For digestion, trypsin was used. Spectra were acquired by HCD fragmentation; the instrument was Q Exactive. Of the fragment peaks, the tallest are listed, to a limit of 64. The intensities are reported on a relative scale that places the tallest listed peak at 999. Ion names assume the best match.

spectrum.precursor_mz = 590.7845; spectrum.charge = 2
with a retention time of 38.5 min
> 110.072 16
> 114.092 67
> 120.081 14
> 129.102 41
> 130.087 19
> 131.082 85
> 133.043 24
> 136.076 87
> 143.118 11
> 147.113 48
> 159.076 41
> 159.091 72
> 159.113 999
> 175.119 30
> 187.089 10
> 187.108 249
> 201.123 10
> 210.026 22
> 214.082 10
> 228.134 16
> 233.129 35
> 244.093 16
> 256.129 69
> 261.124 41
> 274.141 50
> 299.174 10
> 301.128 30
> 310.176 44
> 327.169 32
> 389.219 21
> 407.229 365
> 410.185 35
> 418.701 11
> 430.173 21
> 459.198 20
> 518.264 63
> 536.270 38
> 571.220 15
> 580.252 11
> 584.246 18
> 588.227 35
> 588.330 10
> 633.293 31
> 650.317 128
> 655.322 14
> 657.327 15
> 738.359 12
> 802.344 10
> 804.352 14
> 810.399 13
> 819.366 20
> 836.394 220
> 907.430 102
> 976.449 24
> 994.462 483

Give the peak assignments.
147.113 -> y1 +K; 310.176 -> y2 +Y; 407.229 -> y3 +P; 536.270 -> y4 +E; 650.317 -> y5 +N; 836.394 -> y6 +W; 418.701 -> y6^2+; 907.430 -> y7 +A; 994.462 -> y8 +S; 187.108 -> b2 +SV; 274.141 -> b3 +S; 129.102 -> y1-18; 130.087 -> y1-17; 389.219 -> y3-18; 518.264 -> y4-18; 633.293 -> y5-17; 819.366 -> y6-17; 410.185 -> y6-17^2+; 976.449 -> y8-18; 256.129 -> b3-18; 327.169 -> b4-18; 159.113 -> a2; 131.082 -> internal SA-28; 159.076 -> internal SA; 233.129 -> internal PY-28; 244.093 -> internal NE; 261.124 -> internal PY; 301.128 -> internal WN; 430.173 -> internal WNE; 459.198 -> internal SAWN; 136.076 -> Y immonium; 159.091 -> W immonium

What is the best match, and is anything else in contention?
1. SVSAWNEPYK (prob. 99%)

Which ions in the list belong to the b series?
b2 and b3.

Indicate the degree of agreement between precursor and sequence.
Theoretical m/z 590.7853; mass error -1.3 ppm.

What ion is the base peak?
The signal at m/z 159.113 is annotated a2: the first 2 residues (SV), charge 1+, minus CO.